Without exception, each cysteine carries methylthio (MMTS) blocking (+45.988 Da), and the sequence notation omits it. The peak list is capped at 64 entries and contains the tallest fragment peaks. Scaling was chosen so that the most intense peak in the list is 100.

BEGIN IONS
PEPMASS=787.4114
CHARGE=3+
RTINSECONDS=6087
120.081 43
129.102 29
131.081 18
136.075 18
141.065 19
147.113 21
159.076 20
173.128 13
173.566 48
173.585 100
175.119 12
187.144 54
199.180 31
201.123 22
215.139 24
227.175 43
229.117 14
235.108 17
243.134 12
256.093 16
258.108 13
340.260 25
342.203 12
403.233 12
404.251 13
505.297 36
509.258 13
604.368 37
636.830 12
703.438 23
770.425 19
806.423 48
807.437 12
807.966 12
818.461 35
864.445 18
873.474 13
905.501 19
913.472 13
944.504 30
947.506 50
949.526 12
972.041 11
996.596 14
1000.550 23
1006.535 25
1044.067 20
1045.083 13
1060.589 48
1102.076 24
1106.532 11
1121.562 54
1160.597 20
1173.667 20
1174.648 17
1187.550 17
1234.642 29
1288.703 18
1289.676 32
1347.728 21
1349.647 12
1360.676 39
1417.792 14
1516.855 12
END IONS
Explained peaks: 129.102 = y1-H2O, 131.081 = a2, 141.065 = b2-H2O, 147.113 = y1, 159.076 = b2, 256.093 = b3-H2O, 342.203 = int. DIL, 404.251 = y4, 505.297 = y5, 604.368 = y6, 703.438 = y7, 807.966 = y15²⁺, 818.461 = y8, 947.506 = y9, 972.041 = y18²⁺, 1000.550 = y19²⁺, 1044.067 = y20²⁺, 1060.589 = y10, 1173.667 = y11, 1187.550 = b12, 1288.703 = y12
Proposed peptides:
  GTDSGAQEVVKDILEDVVTSAVK	high
Mods: none | Elemental formula: C100H170N26O39 | Calculated monoisotopic mass: 2359.2118 Da | Precursor mass error: +0.2 ppm | Intensity explained: 32% | Backbone bonds with an ion: 15 of 22 | Protein: Brefeldin A-inhibited guanine nucleotide-exchange protein 2 (Arfgef2, A2A5R2) | Location: 287-309 | Organism: Mus musculus | Observed mass: 2359.212 Da | Order not fixed by the main ion series: G1-T2, A6-E8, V9-K11, S20-V22

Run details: Taxonomy: Mus musculus. The study compares the lacrimal gland proteome of a mouse model of Sjögren's disease and aqueous-deficient dry eye with wild-type control mice. Lacrimal glands from 38-week-old male NOD-derived NOR/LtJ mice and age- and sex-matched BALB/c controls were analysed by label-free quantitative proteomics. Sample details: material: lacrimal gland; strain: BALB/c; health: healthy control; time: 38 weeks of age; extract: urea lysate, S-Trap tryptic digest. Protein cleavage by trypsin. Fragmentation by HCD; spectra measured on Orbitrap Fusion ETD.